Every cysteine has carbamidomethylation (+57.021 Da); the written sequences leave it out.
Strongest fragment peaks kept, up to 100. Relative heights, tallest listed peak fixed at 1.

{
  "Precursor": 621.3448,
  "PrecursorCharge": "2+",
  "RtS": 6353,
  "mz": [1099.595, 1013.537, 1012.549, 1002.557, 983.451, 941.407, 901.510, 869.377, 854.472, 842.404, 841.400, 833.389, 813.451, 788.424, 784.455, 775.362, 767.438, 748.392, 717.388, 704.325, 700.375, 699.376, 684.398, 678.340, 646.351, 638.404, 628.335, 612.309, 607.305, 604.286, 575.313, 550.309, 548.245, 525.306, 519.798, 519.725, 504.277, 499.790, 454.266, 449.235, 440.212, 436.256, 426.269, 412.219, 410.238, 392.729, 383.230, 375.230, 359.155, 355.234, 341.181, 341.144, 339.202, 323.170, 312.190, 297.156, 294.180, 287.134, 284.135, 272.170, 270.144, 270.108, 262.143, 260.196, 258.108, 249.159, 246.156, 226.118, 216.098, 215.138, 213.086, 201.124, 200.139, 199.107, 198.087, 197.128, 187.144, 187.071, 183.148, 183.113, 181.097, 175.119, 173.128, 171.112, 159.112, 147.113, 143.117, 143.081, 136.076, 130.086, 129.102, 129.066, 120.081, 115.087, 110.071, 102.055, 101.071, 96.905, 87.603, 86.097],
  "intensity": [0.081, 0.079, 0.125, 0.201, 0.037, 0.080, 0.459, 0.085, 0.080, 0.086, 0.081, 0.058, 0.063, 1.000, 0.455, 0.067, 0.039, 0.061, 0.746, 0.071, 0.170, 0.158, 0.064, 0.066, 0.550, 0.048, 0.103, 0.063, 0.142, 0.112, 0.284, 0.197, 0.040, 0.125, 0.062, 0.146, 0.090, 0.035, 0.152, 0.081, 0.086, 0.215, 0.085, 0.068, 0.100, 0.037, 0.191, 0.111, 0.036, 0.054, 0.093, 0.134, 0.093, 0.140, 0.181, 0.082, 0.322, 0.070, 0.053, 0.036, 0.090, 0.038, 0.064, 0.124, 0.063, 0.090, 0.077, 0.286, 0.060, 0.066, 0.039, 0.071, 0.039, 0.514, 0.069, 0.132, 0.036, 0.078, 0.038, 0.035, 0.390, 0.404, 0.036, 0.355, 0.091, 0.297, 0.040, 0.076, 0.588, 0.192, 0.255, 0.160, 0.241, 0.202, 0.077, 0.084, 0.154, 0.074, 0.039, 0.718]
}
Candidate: AAPTLAAAAEISR - 99%
Formula: C53H92N16O18
Monoisotopic mass: 1240.6776 Da
Cleavages seen: 9 of 12
Observed mass: 1240.675 Da
Stretches of unproven order: E10-S12
Peak labels: 788.424 y8; 717.388 y7; 86.097 imm L/I; 646.351 y6; 199.107 PT internal; 901.510 y9; 175.119 y1; 181.097 PT-H2O internal; 171.112 PT-CO internal; 294.180 PTL-H2O internal; 575.313 y5; 436.256 b5-H2O; 115.087 a2; 1002.557 y10; 550.309 y11 2+; 383.230 APTL internal; 312.190 PTL internal; 699.376 y7-H2O; 454.266 b5; 323.170 b4-H2O; 197.128 TL-H2O internal; 525.306 b6; 628.335 y6-H2O; 341.181 b4; 504.277 y4; 270.144 APT internal; 426.269 a5; 102.055 imm E; 143.081 b2; 201.124 IS internal; 215.138 TL internal; 187.144 TL-CO internal; 173.128 IS-CO internal; 183.113 IS-H2O internal

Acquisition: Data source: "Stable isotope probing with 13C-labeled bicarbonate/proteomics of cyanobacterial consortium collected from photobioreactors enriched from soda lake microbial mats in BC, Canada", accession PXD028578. Sample conditions: organism: cyanobacterial consortium (Candidatus Phormidium alkaliphilum with heterotrophic bacteria); material: cell pellet; treatment: 13C-bicarbonate (2% 13C); setting: stirred photobioreactor, 16:8 h light:dark. The sample was digested using trypsin. Spectra from Q Exactive, fragmentation method HCD.